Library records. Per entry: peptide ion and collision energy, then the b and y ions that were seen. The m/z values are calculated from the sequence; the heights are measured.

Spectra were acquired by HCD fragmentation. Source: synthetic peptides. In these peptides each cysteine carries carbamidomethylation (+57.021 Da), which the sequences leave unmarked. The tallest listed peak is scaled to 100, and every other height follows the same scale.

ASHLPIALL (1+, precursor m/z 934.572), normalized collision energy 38
245.186 2 y(2)
296.135 100 b(3)
316.223 1 y(3)
409.219 15 b(4)
429.307 1 y(4)
506.272 3 b(5)
526.360 2 y(5)
619.356 1 b(6)
690.393 1 b(7)

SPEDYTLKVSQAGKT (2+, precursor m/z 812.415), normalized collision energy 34
120.066 2 y(1)
185.092 74 b(2)
248.160 35 y(2)
305.182 34 y(3)
314.135 43 b(3)
376.219 27 y(4)
429.162 100 b(4)
504.278 9 y(5)
516.806 2 y(10)^2
591.310 50 y(6)
592.225 22 b(5)
598.338 6 y(11)^2
655.851 8 y(12)^2
690.378 33 y(7)
693.273 20 b(6)
720.372 15 y(13)^2
752.886 6 b(14)^2
768.899 18 y(14)^2
806.357 14 b(7)
818.473 41 y(8)
931.557 27 y(9)
934.452 5 b(8)
1032.605 34 y(10)
1033.520 22 b(9)
1120.552 9 b(10)
1195.668 17 y(11)
1248.611 6 b(11)
1310.695 14 y(12)
1319.648 6 b(12)
1376.669 5 b(13)
1439.738 12 y(13)

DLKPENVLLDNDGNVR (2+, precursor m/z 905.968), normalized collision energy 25
175.119 4 y(1)
229.118 2 b(2)
274.187 1 y(2)
357.213 9 b(3)
388.230 1 y(3)
445.252 17 y(4)
454.266 1 b(4)
560.279 2 y(5)
569.311 1 b(10)^2
583.309 4 b(5)
674.322 17 y(6)
697.352 2 b(6)
727.865 37 y(13)^2
789.349 14 y(7)
791.913 39 y(14)^2
796.420 10 b(7)
818.912 1 b(15)^2
848.455 56 y(15)^2
902.433 17 y(8)
909.504 6 b(8)
1015.517 24 y(9)
1022.588 4 b(9)
1114.585 5 y(10)
1137.615 8 b(10)
1228.628 7 y(11)
1251.658 1 b(11)
1357.671 3 y(12)
1366.685 7 b(12)
1454.723 100 y(13)
1537.749 1 b(14)
1582.818 1 y(14)
1636.818 1 b(15)

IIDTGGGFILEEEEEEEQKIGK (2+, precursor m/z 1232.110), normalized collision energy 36
147.113 16 y(1)
204.134 100 y(2)
227.175 80 b(2)
317.218 90 y(3)
342.202 64 b(3)
443.250 24 b(4)
445.313 97 y(4)
573.372 54 y(5)
614.314 38 b(7)
702.414 51 y(6)
761.383 94 b(8)
831.457 36 y(7)
874.467 22 b(9)
960.500 31 y(8)
1089.542 33 y(9)
1218.585 28 y(10)
1347.627 42 y(11)
1476.670 47 y(12)
1589.754 45 y(13)
1702.838 11 y(14)

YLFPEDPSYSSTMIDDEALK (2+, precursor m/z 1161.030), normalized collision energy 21
147.113 1 y(1)
260.197 1 y(2)
277.155 10 b(2)
331.234 1 y(3)
424.223 7 b(3)
460.277 1 y(4)
521.276 1 b(4)
575.304 2 y(5)
650.318 2 b(5)
690.330 3 y(6)
765.345 13 b(6)
778.861 1 y(14)^2
803.415 2 y(7)
836.375 1 y(15)^2
862.398 1 b(7)
934.455 1 y(8)
949.422 100 y(17)^2
949.430 100 b(8)
1022.956 45 y(18)^2
1035.503 1 y(9)
1079.498 1 y(19)^2
1112.494 3 b(9)
1122.535 2 y(10)
1199.526 1 b(10)
1209.567 5 y(11)
1372.630 1 y(12)
1387.605 1 b(12)
1518.646 1 b(13)
1556.715 16 y(14)
1631.730 1 b(14)
1671.742 2 y(15)
1746.757 1 b(15)
1800.784 1 y(16)
1897.837 7 y(17)

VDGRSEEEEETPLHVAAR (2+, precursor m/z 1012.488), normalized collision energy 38
175.119 38 y(1)
317.193 16 y(3)
428.225 13 b(4)
553.320 17 y(5)
763.457 30 y(7)
864.505 11 y(8)
905.440 100 y(16)^2
1122.590 15 y(10)
1160.470 12 b(10)
1251.633 16 y(11)
1261.518 17 b(11)
1471.655 16 b(13)

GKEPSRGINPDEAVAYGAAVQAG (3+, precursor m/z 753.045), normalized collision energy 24
147.076 19 y(2)
186.124 3 b(2)
275.135 24 y(3)
315.166 3 b(3)
374.203 6 y(4)
445.241 1 y(5)
470.254 2 b(9)^2
573.299 1 y(7)
576.294 2 b(11)^2
640.815 4 b(12)^2
676.334 10 b(13)^2
712.374 3 b(7)
725.868 19 b(14)^2
736.362 2 y(8)
761.386 32 b(15)^2
807.400 1 y(9)
842.918 18 b(16)^2
871.429 29 b(17)^2
906.947 52 b(18)^2
939.501 3 b(9)
942.466 100 b(19)^2
992.000 44 b(20)^2
1056.029 22 b(21)^2
1151.580 1 b(11)
1351.660 1 b(13)
1450.729 2 b(14)
1521.766 2 b(15)